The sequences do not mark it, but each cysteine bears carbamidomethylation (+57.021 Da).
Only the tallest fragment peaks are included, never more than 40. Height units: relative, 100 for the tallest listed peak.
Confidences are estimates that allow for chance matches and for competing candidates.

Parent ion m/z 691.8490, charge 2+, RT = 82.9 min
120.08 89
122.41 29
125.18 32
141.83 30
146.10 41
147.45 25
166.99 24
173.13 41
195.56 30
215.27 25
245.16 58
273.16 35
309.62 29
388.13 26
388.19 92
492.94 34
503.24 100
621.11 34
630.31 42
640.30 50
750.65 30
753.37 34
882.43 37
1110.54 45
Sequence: (+26)-VFDLELHPACR
How sure: 85%
Alternative assignments: another sequence or form, 15%
Calculated monoisotopic mass: 1381.6813 Da
Intensity explained: 58%
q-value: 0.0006
Protein: Procollagen C-endopeptidase enhancer 1 (PCOLCE, Q15113)
Organism: Homo sapiens
Measured neutral mass: 1381.683 Da
Residues the ladder does not order: V1-F2, P8-R11
Annotated peaks: F immonium = 120.08; a2 = 245.16; b2 = 273.16; b3 = 388.19; y4 = 503.24; b5 = 630.31; y5 = 640.30; y6 = 753.37; y7 = 882.43; y9 = 1110.54

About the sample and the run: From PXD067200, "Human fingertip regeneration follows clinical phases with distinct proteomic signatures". Biological source: Homo sapiens. Sample details: material: wound fluid; clinical group: fingertip amputation wound; treatment: silicone finger cap. Digestion protease: trypsin. The instrument in this experiment was Q Exactive HF.